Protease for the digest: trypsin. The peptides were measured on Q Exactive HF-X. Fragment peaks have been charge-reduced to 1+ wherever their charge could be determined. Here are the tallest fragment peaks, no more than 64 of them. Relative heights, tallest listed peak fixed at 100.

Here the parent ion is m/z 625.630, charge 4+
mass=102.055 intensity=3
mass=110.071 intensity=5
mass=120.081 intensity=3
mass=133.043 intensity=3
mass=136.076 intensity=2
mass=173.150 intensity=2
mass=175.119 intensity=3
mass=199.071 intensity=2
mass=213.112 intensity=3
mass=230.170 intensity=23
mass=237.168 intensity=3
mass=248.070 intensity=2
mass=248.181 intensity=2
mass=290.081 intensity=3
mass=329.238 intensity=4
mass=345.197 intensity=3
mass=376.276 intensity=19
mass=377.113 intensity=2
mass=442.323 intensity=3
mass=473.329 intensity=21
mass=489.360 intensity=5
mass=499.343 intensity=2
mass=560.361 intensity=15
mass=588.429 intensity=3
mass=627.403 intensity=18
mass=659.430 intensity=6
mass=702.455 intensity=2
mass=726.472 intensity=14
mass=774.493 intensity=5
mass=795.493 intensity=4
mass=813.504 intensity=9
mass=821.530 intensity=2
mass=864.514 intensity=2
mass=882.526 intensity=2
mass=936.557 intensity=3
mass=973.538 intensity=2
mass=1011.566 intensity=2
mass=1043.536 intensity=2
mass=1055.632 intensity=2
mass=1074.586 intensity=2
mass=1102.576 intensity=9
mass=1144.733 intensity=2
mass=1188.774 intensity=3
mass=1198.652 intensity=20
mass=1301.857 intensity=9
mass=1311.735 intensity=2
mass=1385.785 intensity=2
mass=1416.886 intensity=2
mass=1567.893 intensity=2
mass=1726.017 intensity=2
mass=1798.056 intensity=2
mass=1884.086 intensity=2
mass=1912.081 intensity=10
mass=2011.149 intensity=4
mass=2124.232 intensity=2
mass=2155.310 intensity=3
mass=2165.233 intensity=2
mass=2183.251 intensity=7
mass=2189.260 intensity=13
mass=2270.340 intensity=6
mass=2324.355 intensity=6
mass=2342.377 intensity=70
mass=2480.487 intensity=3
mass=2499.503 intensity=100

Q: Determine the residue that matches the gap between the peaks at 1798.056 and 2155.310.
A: A residue mass of 357.258, that of lysine (K) with a TMT 6/10/11-plex tag, matches the observed gap of 357.254.

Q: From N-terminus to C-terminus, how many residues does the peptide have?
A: It has 14 residues.

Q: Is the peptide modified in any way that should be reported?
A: Yes, the peptide carries a TMT 6/10/11-plex tag on the N-terminus, a TMT 6/10/11-plex tag on K2, a TMT 6/10/11-plex tag on K9 and a TMT 6/10/11-plex tag on K14.

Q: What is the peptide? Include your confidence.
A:
#1 (+229.16)-DK(+229.16)FSFDLGK(+229.16)GEVIK(+229.16) - 0.99

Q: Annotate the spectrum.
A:
376.276 → y1
489.360 → y2
588.429 → y3
774.493 → y5
1188.774 → y7
1301.857 → y8
1416.886 → y9
1798.056 → y12
2155.310 → y13
345.197 → b1
702.455 → b2
936.557 → b4
1198.652 → b6
1311.735 → b7
1726.017 → b9
1912.081 → b11
2011.149 → b12
2124.232 → b13
821.530 → a3
1884.086 → a11
2499.503 → precursor
102.055 → imm. E
120.081 → imm. F
230.170 → whole tag

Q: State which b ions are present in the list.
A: b1, b2, b4, b6, b7, b9, b11, b12 and b13.